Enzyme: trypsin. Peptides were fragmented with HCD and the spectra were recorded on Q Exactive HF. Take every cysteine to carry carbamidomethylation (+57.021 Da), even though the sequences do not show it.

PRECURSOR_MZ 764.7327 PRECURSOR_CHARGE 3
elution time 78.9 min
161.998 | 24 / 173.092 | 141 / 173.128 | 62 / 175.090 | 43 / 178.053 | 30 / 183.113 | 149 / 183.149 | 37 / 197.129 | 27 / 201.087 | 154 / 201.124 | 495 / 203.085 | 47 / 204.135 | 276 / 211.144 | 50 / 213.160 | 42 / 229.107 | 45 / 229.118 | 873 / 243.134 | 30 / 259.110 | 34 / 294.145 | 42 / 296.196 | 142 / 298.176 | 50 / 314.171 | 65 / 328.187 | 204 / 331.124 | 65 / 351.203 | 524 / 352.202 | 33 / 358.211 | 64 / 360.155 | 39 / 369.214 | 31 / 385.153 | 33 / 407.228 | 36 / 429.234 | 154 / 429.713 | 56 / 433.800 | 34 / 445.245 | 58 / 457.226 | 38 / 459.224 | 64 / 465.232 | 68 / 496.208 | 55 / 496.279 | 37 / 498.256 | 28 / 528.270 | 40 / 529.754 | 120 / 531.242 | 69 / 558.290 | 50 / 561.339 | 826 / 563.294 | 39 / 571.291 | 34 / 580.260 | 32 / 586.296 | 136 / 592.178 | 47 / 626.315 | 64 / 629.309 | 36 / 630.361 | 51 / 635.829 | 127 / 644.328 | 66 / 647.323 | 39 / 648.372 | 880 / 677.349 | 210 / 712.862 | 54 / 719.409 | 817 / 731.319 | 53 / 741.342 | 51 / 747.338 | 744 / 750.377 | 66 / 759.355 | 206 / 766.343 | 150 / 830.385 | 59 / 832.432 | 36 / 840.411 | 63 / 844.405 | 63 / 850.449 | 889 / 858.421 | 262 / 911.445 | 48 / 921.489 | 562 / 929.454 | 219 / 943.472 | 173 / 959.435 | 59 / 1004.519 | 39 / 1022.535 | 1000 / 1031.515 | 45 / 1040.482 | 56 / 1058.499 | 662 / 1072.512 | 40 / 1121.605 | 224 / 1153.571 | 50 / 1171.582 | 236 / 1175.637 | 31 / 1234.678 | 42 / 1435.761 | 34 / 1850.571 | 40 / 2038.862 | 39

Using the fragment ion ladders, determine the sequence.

Precursor at m/z 764.7327 and 3+, hence neutral mass 2291.176 Da.

y series, reading in from the C-terminus, initial value water plus a proton (19.018):
y2 204.135: +185.117 = possibly G + K (order not shown)
y3 351.203: +147.068 = F
y5 561.339: +210.136 = possibly L/I + P (order not shown)
y6 648.372: +87.033 = S
y7 719.409: +71.037 = A
y8 850.449: +131.040 = M
y9 921.489: +71.040 = A
y10 1022.535: +101.046 = T
y11 1121.605: +99.070 = V
y12 1234.678: +113.073 = L/I
From the final y ion to the full peptide (MH+): 1057.51 = a gap that this step does not resolve

The b-ion series, read from the N-terminus, with a start of 1.007 (one proton):
b2 229.118: +228.111 = possibly D + L/I, or E + V, or M + P (order not shown)
b3 328.187: +99.069 = V
b4 429.234: +101.047 = T
b6 644.328: +215.094 = possibly N + T, or Q + S (order not shown)
b7 759.355: +115.027 = D
b8 858.421: +99.066 = V
b9 929.454: +71.033 = A
b10 1058.499: +129.045 = E
b11 1171.582: +113.083 = L/I

So far the sequence reads {228.111}VT{215.094}DVAELVTAMAS{210.136}F{185.117}, with masses in place of the unread parts. Any L could be I.

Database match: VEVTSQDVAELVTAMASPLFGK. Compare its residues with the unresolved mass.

228.111 Da is VE, whose residues add up to 228.111.
215.094 Da is SQ, whose residues add up to 215.091.
210.136 Da is PL, whose residues add up to 210.137.
185.117 Da is GK, whose residues add up to 185.116.
The whole peptide comes to 2291.172 Da, against 2291.176 measured.

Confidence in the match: 0.99
Matched peaks:
y2: 204.135
y3: 351.203
y5: 561.339
y6: 648.372
y7: 719.409
y8: 850.449
y9: 921.489
y10: 1022.535
y11: 1121.605
y12: 1234.678
b2: 229.118
b3: 328.187
b4: 429.234
b6: 644.328
b7: 759.355
b8: 858.421
b9: 929.454
b10: 1058.499
b11: 1171.582
y6-H2O: 630.361
y8-H2O: 832.432
y10-H2O: 1004.519
b5-H2O: 498.256
b6-H2O: 626.315
b7-H2O: 741.342
b8-H2O: 840.411
b9-H2O: 911.445
b10-H2O: 1040.482
b11-H2O: 1153.571
a2: 201.124
TA internal: 173.092
AM-CO internal: 175.090
PL-CO internal: 183.149
AE internal: 201.087
AM internal: 203.085
PL internal: 211.144
LV internal: 213.160
EL internal: 243.134
SPL internal: 298.176
AEL internal: 314.171
SQD internal: 331.124
PLF internal: 358.211
ASPL internal: 369.214
SPLF internal: 445.245